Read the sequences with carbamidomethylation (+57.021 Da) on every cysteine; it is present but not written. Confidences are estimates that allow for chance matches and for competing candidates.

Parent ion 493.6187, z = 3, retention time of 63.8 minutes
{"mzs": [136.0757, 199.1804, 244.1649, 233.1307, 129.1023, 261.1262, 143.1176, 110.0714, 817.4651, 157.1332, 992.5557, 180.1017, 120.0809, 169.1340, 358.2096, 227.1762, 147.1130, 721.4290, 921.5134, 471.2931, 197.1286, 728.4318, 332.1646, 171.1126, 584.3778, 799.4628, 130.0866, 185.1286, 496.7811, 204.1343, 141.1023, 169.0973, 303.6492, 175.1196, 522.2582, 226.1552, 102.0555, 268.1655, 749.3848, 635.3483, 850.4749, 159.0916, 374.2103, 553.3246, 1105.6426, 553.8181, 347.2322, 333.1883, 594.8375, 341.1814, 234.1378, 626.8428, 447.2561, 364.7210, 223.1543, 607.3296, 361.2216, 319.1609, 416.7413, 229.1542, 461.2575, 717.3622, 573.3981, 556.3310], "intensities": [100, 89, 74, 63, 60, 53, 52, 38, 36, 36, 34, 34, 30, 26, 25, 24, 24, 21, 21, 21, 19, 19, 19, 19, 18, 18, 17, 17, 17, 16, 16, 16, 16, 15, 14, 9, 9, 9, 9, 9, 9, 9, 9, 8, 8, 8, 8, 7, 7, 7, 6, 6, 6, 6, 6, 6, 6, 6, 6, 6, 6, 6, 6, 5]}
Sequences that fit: {"LLM[+15.9949]LAAEHILNPK": 0.99}
Elemental formula: C67H115N17O18S
Mass error: +1.1 ppm
Backbone bonds with an ion: 11 of 12
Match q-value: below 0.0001
From protein: DNA-directed RNA polymerase subunit beta' (rpoC, Q8DS47)
Measured neutral mass: 1477.834 Da
Order taken from the database: none
Matched peaks: {"y1": 147.1130, "y2": 244.1649, "y3": 358.2096, "y4": 471.2931, "y5": 584.3778, "y6": 721.4290, "y6^2": 361.2216, "y7": 850.4749, "y8": 921.5134, "y8^2": 461.2575, "y9": 992.5557, "y9^2": 496.7811, "y10": 1105.6426, "y10^2": 553.3246, "y11^2": 626.8428, "b2": 227.1762, "b3": 374.2103, "y1-18": 129.1023, "y1-17": 130.0866, "y2-18": 226.1552, "y3-17": 341.1814, "y7-18^2": 416.7413, "y11-64^2": 594.8375, "a2": 199.1804, "internal-M[+15.9949]LA": 332.1646, "immonium E": 102.0555, "immonium H": 110.0714}

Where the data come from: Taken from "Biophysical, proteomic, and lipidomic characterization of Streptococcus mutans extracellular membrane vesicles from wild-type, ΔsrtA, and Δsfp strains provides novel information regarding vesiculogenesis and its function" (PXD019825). This one is from Streptococcus mutans serotype C. Conditions of this sample: material: cytoplasmic membrane; medium: Terleckyj defined medium; genotype: srtA deletion. The digestion used trypsin. The mass spectrometer used for acquisition was Q Exactive HF.